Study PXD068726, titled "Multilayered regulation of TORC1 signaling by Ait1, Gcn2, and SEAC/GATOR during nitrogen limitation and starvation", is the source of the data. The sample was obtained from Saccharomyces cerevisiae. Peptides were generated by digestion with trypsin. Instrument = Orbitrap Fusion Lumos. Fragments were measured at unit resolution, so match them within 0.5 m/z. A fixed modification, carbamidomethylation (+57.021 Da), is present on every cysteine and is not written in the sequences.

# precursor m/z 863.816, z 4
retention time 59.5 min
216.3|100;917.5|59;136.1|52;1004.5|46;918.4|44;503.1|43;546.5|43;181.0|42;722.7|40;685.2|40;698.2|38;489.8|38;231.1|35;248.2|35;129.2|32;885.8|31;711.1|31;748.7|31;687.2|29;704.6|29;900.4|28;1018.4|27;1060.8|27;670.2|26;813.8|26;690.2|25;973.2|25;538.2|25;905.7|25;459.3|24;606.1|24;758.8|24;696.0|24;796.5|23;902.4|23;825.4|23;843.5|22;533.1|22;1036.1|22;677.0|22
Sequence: SQADDEEGDGDRES(ph)DS(ph)DDDSYSPSNKNETK
How sure: 30%
Other contenders: S(ph)QADDEEGDGDRES(ph)DSDDDSYSPSNKNETK (5%); SQADDEEGDGDRES(ph)DSDDDS(ph)YSPSNKNETK (5%); S(ph)QADDEEGDGDRESDS(ph)DDDSYSPSNKNETK (5%)
The fragments leave the site open.
Ion assignments (top candidate):
129.2  y1-18
136.1  imm. Y
216.3  b2
248.2  y2
459.3  y8^2
900.4  y8-17
917.5  y8
918.4  y8 M+1
1004.5  y9